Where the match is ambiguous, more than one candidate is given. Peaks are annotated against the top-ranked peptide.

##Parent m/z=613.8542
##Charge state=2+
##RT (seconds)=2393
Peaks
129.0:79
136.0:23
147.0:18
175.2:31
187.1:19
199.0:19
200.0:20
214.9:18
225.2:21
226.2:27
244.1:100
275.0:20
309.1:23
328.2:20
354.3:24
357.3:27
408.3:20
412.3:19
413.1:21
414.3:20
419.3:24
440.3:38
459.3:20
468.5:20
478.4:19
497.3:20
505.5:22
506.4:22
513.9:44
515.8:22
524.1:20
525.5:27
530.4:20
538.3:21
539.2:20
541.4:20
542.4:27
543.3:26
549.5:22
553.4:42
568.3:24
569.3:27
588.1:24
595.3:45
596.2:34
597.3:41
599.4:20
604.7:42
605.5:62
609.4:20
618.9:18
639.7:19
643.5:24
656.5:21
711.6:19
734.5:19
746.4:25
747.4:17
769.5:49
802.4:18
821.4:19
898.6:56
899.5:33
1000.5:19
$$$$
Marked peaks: 147.0 y1 | 244.1 y2 | 357.3 y3 | 414.3 y4 | 543.3 y5 | 656.5 y6 | 769.5 y7 | 898.6 y8 | 513.9 y9++ | 549.5 y10++ | 226.2 y2-H2O | 440.3 b4-H2O | 553.4 b5-H2O | 604.7 p-H2O++ | 899.5 y8 isotope
Interpretation: EAKELIEGLPK
Match probability: 99%
Theoretical neutral mass: 1225.6918 Da; Error: +1.7 ppm; Matched intensity: 32%; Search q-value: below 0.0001; Observed mass: 1225.694 Da

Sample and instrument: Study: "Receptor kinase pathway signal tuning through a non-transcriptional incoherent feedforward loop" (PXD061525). Derived from Arabidopsis thaliana. Experimental condition: treatment: CLE45 peptide; material: roots; dose: 20 nM; time: 3 h treatment; extract: anti-GFP immunoprecipitate, gel lane 15-250 kDa. The protease here was trypsin. These spectra were measured on Orbitrap Fusion. Fragment m/z values are accurate only to about 0.5.